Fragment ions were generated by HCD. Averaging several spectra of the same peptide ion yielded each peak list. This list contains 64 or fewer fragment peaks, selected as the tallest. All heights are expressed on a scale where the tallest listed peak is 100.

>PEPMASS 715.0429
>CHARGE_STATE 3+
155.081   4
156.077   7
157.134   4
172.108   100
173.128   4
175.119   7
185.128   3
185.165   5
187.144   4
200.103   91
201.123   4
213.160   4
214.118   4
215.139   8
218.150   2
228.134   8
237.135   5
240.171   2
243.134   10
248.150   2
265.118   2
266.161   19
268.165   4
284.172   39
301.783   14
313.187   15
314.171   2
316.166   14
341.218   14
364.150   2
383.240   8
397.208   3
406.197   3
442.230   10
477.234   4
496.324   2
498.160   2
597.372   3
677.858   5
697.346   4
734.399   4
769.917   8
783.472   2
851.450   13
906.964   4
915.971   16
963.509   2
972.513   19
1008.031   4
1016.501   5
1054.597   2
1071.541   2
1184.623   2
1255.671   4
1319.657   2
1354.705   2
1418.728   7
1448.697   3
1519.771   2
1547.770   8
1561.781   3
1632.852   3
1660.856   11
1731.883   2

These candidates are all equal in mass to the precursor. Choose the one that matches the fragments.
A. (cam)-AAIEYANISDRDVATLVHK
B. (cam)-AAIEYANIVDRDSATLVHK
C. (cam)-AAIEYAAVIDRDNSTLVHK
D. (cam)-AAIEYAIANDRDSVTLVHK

Answer: D
Matched b and y ions stand at 13 for A, 13 for B, 14 for C and 17 for D.

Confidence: very high
Peak labels:
y2 284.172
y3 383.240
y4 496.324
y5 597.372
y7 783.472
y9 1054.597
y12 1354.705
y12 2+ 677.858
y13 2+ 734.399
y14 2+ 769.917
y15 2+ 851.450
y16 2+ 915.971
y17 2+ 972.513
y18 2+ 1008.031
b2 200.103
b3 313.187
b4 442.230
y2-H2O 266.161
y16-H2O 2+ 906.964
y17-H2O 2+ 963.509
a2 172.108
int AI-CO 157.134
int VT-CO 173.128
int AI 185.128
int LV-CO 185.165
int TL-CO 187.144
int VT 201.123
int LV 213.160
int TL 215.139
int VH 237.135
int IE 243.134
int AIE 314.171
int EYA 364.150
int IEY 406.197
int AIEY 477.234